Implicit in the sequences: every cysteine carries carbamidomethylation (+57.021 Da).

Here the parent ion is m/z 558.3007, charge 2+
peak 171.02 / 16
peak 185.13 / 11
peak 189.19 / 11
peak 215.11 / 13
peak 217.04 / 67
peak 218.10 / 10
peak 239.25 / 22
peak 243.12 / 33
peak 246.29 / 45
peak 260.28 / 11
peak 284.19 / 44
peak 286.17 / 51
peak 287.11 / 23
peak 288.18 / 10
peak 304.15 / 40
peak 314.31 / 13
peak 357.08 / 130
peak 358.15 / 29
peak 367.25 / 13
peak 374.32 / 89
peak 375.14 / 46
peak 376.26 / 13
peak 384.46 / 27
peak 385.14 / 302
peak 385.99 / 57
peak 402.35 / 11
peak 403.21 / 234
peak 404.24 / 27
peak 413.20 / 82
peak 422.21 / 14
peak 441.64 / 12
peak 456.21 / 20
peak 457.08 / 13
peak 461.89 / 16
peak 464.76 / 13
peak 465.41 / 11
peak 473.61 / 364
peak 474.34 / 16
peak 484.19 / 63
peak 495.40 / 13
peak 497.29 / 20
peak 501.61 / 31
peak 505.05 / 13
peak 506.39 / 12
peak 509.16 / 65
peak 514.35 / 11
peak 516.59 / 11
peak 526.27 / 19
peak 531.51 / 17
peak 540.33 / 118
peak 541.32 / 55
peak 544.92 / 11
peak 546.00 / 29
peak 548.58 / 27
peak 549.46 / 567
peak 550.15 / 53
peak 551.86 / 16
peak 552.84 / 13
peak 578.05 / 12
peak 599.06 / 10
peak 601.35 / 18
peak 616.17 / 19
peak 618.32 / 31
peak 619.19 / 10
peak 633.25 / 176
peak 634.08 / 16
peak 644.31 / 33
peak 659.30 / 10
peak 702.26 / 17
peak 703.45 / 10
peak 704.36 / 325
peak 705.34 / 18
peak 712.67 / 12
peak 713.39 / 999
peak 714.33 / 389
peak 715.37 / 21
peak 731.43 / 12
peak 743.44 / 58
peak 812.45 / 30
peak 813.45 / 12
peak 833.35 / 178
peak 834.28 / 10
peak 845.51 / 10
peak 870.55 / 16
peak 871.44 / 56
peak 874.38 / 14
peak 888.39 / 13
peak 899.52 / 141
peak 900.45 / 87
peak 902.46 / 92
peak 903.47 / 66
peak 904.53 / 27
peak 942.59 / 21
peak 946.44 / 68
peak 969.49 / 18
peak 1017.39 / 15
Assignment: TDSVPEAGIVK
Estimated confidence: 0.98
Theoretical neutral mass: 1114.5870 Da
Mass error: -0.1 ppm
Bonds covered: 4 of 10
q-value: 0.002
Protein's organism: Ceratopteris richardii
Residues the ladder does not order: T1-D2, P5-I9, V10-K11
Fragment annotation:
246.29: y2
713.39: y7
357.08: y7++
812.45: y8
899.52: y9
217.04: b2
304.15: b3
403.21: b4
286.17: b3-H2O
385.14: b4-H2O
549.46: precursor-H2O++
385.99: b4-H2O isotope
404.24: b4 isotope
714.33: y7 isotope
813.45: y8 isotope
900.45: y9 isotope

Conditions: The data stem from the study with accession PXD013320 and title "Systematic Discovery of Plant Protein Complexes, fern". In terms of species, the sample is from Ceratopteris richardii. Conditions of this sample: run type: fraction series; material: frond extract; extract: native extract, size exclusion chromatography. Protein cleavage by trypsin. The peptides were measured on Orbitrap Fusion. Fragment m/z values are accurate only to about 0.5.